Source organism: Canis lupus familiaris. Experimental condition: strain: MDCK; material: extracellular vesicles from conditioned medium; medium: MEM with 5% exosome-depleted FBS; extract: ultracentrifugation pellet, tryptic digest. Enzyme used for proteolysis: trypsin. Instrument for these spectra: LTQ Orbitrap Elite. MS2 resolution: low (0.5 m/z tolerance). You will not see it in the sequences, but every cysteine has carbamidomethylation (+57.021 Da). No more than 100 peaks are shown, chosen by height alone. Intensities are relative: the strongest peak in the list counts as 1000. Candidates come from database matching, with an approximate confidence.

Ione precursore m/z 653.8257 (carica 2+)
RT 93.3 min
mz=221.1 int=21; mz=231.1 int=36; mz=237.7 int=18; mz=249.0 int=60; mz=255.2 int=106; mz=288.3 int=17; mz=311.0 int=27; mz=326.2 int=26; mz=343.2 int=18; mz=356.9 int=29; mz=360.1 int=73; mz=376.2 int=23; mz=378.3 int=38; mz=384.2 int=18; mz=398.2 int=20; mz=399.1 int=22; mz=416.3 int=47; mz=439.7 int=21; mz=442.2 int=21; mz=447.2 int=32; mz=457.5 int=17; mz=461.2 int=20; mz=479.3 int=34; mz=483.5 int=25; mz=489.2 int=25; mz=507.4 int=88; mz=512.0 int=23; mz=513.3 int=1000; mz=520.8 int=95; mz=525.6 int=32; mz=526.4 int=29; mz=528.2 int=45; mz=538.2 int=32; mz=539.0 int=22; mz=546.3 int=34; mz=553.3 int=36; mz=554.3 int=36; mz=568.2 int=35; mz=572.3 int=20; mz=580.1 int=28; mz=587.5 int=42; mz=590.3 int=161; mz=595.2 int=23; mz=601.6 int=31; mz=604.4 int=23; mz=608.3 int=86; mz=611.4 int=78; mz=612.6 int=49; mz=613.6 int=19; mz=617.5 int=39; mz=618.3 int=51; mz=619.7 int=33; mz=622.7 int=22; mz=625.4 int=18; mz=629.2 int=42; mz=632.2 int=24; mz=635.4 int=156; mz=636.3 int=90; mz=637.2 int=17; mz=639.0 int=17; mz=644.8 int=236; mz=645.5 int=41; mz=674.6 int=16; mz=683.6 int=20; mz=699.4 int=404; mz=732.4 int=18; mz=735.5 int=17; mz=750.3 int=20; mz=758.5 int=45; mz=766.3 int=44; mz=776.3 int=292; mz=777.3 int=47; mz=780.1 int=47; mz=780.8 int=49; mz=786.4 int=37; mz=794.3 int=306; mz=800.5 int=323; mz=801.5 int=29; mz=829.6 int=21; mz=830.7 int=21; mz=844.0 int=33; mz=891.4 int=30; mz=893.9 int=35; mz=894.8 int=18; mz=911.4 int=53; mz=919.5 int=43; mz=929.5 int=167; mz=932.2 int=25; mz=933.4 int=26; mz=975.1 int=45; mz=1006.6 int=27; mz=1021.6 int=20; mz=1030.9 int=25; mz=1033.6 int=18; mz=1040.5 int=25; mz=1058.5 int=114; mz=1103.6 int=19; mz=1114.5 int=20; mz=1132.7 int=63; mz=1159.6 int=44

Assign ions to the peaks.
221.1 [a2] | 231.1 [b2-H2O] | 288.3 [y2] | 360.1 [b3-H2O] | 378.3 [b3] | 416.3 [y3] | 479.3 [a4] | 489.2 [b4-H2O] | 507.4 [b4] | 513.3 [y4] | 520.8 [y8-H2O++] | 590.3 [b5-H2O] | 608.3 [b5] | 644.8 [precursor-H2O++] | 699.4 [y5] | 766.3 [a6] | 776.3 [b6-H2O] | 777.3 [b6-H2O M+1] | 794.3 [b6] | 800.5 [y6] | 801.5 [y6 M+1] | 891.4 [b7] | 911.4 [y7-H2O] | 929.5 [y7] | 1040.5 [y8-H2O] | 1058.5 [y8] | 1114.5 [b9-H2O] | 1132.7 [b9] | 1159.6 [y9]

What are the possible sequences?
FTEETWPQIR
Conf.: 99%

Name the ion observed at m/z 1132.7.
m/z 1132.7 is assigned as b9, that is, the first 9 residues (FTEETWPQI), charge 1+.

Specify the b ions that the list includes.
b3, b4, b5, b6, b7 and b9.

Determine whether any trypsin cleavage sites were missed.
Missed sites: 0.

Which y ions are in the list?
y2, y3, y4, y5, y6, y7, y8 and y9.